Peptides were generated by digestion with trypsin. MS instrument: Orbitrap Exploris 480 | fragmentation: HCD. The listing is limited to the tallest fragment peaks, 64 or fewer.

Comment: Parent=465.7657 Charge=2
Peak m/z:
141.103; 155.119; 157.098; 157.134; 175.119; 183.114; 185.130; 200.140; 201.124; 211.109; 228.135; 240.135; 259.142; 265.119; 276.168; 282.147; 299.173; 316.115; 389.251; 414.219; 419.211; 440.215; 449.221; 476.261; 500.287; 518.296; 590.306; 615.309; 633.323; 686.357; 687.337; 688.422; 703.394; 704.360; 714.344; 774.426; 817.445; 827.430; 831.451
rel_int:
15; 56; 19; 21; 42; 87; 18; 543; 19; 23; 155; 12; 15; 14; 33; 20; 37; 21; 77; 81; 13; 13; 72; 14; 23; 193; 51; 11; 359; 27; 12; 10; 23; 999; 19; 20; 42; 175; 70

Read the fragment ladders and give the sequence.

Since the precursor at m/z 465.7657 has charge 2+, its neutral mass is 929.517 Da.

y ladder, starting at 19.018 for water plus a proton, read from the C-terminus:
y1 175.119: +156.101 = R
y? 476.261: +301.142 = an unread stretch
y? 590.306: +114.045 = N
y? 703.394: +113.088 = L/I
y? 774.426: +71.032 = A
y? 831.451: +57.025 = G
Delta mass, final y ion to intact peptide (MH+): 99.07 = V

With a proton (1.007) as the starting point, the b ladder from the N-terminus reads:
b? 157.098: +156.091 = possibly R, or G + V
b? 228.135: +71.037 = A

These steps get as far as VGALN[gap 301.142]R, leaving the gaps open. Leu and Ile weigh the same, so both are written L.

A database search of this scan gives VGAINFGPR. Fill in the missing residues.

- FGP: calculated 301.143, observed 301.142
The whole peptide comes to 929.508 Da, against 929.517 measured.

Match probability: 99%
Marked peaks:
a3	200.140
b3	228.135
y8	831.451
y5	590.306
y1	175.119
y6-NH3	686.357
y6	703.394
y7	774.426
b2	157.098
y4	476.261
Probably mixed in: NLADELTR, 2+, precursor 466.25. Ions: y2 276.168, b3 299.173, y3 389.251, y4 518.296, y5 633.323, y6 704.360, y7 817.445